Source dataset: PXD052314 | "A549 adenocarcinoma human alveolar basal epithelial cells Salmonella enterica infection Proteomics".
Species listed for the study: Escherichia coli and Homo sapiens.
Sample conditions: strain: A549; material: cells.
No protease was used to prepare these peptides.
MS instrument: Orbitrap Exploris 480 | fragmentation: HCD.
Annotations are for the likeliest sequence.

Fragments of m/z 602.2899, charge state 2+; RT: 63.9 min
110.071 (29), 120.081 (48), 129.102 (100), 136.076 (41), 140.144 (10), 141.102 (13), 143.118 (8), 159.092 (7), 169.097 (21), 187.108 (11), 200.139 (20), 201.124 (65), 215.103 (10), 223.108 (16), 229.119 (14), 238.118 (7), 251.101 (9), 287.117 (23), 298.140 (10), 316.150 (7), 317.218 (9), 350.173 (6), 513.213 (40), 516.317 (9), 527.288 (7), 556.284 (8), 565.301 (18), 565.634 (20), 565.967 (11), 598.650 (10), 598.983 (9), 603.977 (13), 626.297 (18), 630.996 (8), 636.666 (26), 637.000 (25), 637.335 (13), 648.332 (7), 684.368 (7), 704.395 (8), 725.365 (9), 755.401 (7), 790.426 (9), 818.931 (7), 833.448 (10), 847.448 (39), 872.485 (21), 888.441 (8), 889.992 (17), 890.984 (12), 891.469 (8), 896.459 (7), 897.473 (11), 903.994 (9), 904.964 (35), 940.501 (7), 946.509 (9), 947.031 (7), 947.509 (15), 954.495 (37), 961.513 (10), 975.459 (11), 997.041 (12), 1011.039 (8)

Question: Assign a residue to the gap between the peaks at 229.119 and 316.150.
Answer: gap=87.031; residue=serine (S); residue mass=87.032

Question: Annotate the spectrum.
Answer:
  287.12 y2
  513.21 y4
  626.30 y5
  725.37 y6
  975.46 y8
  229.12 b2
  316.15 b3
  298.14 b3-H2O
  201.12 a2
  350.17 int(SYV)
  110.07 imm(H)
  136.08 imm(Y)

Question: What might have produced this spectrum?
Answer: DISYVLPEHM
Posterior probability: 0.99

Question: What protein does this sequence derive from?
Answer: ATP-citrate synthase (ACLY, P53396, Homo sapiens), residues 1090 to 1099.